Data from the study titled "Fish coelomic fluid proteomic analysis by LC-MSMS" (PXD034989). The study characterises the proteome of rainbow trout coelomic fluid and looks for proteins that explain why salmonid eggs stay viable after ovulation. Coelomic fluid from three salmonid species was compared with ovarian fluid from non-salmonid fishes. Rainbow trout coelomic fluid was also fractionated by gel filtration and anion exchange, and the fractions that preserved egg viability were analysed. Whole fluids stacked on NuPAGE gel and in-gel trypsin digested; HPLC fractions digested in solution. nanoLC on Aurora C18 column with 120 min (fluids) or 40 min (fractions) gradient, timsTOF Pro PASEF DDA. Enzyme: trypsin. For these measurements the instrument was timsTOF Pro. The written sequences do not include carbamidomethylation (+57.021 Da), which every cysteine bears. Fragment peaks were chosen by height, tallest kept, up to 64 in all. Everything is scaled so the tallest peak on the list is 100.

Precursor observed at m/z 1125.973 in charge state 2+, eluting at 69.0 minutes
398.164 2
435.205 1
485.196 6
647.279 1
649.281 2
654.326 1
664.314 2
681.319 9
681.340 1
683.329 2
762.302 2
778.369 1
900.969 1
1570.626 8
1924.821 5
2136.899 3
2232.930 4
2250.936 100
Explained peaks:
  398.164 b4
  435.205 y3
  485.196 b5
  647.279 y5
  681.319 b7
  762.302 y6
  778.369 b8
  1570.626 y12
  1924.821 y16
  2136.899 y18
  2250.936 precursor
Best match: NPDASPVPWCYTTDPDMER - 0.99
Chemical formula: C96H139N25O34S2; Theoretical neutral mass: 2249.9358 Da; Intensity explained: 91%; Bond coverage: 9 of 18; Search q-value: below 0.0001; Precursor neutral mass: 2249.931 Da